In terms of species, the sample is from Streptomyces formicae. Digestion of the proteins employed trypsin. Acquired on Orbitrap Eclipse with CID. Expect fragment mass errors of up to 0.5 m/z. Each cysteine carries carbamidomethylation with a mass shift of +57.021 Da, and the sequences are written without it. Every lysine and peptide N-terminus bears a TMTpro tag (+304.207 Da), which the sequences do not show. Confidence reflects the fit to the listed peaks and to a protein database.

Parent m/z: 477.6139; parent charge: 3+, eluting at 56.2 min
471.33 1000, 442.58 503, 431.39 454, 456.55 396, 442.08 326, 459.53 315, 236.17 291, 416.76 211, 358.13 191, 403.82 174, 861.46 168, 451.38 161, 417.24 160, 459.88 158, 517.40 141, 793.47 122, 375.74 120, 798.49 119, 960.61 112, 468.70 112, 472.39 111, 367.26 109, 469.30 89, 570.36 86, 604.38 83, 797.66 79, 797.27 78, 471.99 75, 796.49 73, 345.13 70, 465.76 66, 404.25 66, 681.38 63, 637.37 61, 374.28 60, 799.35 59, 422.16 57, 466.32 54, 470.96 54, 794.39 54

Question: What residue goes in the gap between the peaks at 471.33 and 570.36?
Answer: Subtraction gives 99.03, which matches the residue mass of valine (V) (99.07).

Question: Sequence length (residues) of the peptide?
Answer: Its length is 11 residues.

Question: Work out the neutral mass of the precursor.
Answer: In daltons, 1429.820, from (m/z − 1.00728) × 3.

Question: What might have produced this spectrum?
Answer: LVSEQVPAGAR
Confidence: near certain

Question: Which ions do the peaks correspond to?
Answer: 236.17 [y5^2] | 367.26 [b4^2] | 374.28 [y4] | 431.39 [b5^2] | 471.33 [y5] | 517.40 [b2] | 570.36 [y6] | 604.38 [b3] | 681.38 [y7-17] | 861.46 [b5] | 960.61 [b6]

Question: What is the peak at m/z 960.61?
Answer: Identity of m/z 960.61: b6 - the first 6 residues (LVSEQV), charge 1+.

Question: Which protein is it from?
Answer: 4-nitrophenylphosphatase (KY5_1691c, A0A291Q4T3), residues 103 to 113.